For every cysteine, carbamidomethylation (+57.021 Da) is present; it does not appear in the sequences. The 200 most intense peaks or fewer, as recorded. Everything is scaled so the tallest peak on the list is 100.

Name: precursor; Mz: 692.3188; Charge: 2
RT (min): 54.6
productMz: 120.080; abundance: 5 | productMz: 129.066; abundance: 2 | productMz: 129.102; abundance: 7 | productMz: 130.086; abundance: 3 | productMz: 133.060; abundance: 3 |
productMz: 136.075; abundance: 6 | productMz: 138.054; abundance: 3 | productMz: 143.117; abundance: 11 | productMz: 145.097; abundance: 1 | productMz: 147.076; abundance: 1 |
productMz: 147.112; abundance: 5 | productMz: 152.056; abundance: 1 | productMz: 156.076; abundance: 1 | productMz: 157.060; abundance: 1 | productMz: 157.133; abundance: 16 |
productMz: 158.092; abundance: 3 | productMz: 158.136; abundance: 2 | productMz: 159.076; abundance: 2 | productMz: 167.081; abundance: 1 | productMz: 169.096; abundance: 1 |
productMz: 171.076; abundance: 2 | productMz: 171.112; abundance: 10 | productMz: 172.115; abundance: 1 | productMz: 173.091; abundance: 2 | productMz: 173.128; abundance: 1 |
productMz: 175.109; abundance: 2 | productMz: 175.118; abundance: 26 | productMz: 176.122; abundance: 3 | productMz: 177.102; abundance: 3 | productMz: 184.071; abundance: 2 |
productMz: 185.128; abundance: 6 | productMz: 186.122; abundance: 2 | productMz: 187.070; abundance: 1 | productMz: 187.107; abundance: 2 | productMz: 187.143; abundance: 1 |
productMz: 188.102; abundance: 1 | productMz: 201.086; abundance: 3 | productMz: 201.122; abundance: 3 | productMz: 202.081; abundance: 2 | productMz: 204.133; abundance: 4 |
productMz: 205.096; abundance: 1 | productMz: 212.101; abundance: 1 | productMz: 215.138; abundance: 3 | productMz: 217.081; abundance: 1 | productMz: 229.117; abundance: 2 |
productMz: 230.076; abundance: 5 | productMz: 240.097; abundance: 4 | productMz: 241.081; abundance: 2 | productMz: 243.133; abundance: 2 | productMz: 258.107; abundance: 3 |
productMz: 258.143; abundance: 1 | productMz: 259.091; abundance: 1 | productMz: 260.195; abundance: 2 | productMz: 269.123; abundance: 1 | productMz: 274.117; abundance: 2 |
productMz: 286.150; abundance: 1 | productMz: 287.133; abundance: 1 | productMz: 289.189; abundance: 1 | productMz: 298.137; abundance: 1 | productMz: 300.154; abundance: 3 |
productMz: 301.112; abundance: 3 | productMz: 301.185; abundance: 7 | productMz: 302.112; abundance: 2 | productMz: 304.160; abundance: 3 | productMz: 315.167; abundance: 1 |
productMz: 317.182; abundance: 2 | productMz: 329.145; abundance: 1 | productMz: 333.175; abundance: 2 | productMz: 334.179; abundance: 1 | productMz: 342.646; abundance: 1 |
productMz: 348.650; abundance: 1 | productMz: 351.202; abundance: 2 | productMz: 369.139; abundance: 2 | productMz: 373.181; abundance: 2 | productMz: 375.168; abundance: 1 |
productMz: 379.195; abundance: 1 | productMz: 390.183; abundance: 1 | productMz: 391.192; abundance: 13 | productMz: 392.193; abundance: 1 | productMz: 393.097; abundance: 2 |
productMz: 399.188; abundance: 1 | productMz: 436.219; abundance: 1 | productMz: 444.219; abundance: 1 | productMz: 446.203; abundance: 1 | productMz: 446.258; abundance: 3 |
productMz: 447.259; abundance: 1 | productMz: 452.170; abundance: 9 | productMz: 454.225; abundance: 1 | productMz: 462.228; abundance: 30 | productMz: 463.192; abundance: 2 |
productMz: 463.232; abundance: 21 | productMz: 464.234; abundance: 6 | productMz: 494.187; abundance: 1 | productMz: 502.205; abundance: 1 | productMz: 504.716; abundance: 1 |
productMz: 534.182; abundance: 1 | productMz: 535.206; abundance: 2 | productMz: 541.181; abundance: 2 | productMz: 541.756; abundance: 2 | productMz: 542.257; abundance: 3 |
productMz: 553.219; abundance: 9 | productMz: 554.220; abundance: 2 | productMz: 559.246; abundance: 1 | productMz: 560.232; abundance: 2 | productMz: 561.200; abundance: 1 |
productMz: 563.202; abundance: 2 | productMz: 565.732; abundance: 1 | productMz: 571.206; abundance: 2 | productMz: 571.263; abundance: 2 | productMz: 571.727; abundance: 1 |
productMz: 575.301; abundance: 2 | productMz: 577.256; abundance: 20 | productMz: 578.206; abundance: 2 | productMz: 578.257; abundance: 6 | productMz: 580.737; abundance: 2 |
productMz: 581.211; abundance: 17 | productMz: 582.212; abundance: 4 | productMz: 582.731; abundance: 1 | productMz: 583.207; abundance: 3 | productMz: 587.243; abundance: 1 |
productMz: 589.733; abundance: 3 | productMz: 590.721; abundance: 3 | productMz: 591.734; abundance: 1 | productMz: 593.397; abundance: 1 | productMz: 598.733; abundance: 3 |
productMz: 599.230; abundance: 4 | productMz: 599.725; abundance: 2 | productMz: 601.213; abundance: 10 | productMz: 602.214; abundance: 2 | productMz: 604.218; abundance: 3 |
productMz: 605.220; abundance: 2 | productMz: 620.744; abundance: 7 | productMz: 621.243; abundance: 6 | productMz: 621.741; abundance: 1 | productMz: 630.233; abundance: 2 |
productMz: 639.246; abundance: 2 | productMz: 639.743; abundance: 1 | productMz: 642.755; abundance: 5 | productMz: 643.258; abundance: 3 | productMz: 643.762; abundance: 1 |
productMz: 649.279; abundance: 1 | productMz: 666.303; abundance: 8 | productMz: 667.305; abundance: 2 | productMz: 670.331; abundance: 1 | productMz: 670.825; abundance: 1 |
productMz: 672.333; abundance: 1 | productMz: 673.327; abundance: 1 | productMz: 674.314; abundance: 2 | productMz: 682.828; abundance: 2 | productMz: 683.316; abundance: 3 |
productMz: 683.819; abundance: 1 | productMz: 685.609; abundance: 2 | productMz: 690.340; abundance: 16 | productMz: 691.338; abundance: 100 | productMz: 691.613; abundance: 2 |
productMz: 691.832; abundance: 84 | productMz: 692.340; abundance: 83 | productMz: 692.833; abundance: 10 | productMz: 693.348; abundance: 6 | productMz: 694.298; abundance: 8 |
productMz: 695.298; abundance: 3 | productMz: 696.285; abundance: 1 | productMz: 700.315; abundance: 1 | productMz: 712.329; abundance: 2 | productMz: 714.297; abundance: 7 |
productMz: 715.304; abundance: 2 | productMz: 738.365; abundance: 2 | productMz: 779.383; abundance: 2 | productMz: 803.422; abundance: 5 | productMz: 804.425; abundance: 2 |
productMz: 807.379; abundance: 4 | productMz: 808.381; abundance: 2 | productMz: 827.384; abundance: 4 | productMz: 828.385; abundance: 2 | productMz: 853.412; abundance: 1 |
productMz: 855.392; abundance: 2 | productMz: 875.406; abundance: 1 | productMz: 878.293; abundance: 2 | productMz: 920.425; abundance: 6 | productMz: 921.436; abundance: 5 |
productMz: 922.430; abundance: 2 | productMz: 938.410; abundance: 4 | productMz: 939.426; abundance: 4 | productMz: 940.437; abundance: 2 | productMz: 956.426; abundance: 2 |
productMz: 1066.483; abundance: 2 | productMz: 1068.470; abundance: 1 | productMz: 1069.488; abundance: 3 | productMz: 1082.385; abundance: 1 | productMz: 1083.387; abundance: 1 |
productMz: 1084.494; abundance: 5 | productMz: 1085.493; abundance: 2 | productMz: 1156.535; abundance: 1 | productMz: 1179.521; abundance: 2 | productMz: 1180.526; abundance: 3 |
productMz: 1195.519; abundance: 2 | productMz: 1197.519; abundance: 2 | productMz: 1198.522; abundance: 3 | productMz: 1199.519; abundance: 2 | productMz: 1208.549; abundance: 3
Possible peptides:
#1 VAEQELLDASER plus an aluminium ion in place of three protons (+23.958 Da), site not determined: highly likely, 90%
Measured neutral mass: 1382.623 Da
Peak assignments: a2 (143.117), y1-17 (158.092), internal AS (159.076), b2 (171.112), b2+i (172.115), internal AE-28 (173.091), y1 (175.118), y1+i (176.122), internal DA (187.070), internal AE (201.086), internal LD-28 (201.122), internal SE (217.081), internal LD (229.117), internal EQ-18 (240.097), internal EQ (258.107), y2-18 (286.150), y2-17 (287.133), b3 (300.154), y2 (304.160), internal AEQ (329.145), y3-18 (373.181), y3 (391.192), y3+i (392.193), y4-18 (444.219), y4 (462.228), a5 (553.219), a5+i (554.220), y5-18 (559.246), y5-17 (560.232), b5-18 (563.202), y5 (577.256), y5+i (578.257), b5 (581.211), b5+i (582.212), a6 (666.303), a6+i (667.305), y6-18 (672.333), prec-18(2+) (683.316), prec-18(2+)+i (683.819), y6 (690.340), b6 (694.298), b6+i (695.298), a7 (779.383), y7 (803.422), y7+i (804.425), b7 (807.379), b7+i (808.381), y8-18 (938.410), y8 (956.426), y10-18 (1195.519)

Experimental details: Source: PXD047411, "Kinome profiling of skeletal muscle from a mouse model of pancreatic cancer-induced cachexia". Organism: Mus musculus. Digestion protease: trypsin. Data were collected with HCD fragmentation on Q Exactive HF.